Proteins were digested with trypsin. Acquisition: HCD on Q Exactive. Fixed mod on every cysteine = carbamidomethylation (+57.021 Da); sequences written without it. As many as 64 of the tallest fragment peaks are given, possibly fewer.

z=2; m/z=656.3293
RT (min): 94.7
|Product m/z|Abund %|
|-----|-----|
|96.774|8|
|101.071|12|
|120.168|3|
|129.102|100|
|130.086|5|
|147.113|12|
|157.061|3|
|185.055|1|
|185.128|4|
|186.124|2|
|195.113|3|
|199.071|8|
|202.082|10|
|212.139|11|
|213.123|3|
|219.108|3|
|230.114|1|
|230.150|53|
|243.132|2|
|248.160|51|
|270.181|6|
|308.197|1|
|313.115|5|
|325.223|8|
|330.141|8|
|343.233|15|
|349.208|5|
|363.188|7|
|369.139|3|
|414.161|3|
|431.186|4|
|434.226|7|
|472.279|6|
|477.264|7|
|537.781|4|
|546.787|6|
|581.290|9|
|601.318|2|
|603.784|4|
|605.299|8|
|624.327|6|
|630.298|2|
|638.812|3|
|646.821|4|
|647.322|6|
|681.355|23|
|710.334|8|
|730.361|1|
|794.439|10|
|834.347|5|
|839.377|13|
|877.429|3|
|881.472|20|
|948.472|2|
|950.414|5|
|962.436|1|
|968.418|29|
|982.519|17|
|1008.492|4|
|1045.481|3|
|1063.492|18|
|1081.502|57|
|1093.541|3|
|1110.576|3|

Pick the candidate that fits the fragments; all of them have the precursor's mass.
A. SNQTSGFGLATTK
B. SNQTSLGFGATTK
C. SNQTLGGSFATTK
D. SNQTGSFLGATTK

Answer: B
The matched b and y ions number 10 for A, 12 for B, 9 for C and 10 for D.

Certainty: confident
Assignments: 101.071 = imm. Q, 129.102 = y1-18, 130.086 = y1-17, 147.113 = y1, 185.055 = b2-17, 202.082 = b2, 230.114 = internal-GAT, 230.150 = y2-18, 248.160 = y2, 313.115 = b3-17, 330.141 = b3, 349.208 = y3, 414.161 = b4-17, 431.186 = b4, 477.264 = y5, 546.787 = y11-18^2+, 647.322 = precursor-18^2+, 681.355 = y7, 794.439 = y8, 881.472 = y9, 982.519 = y10, 1093.541 = y11-17, 1110.576 = y11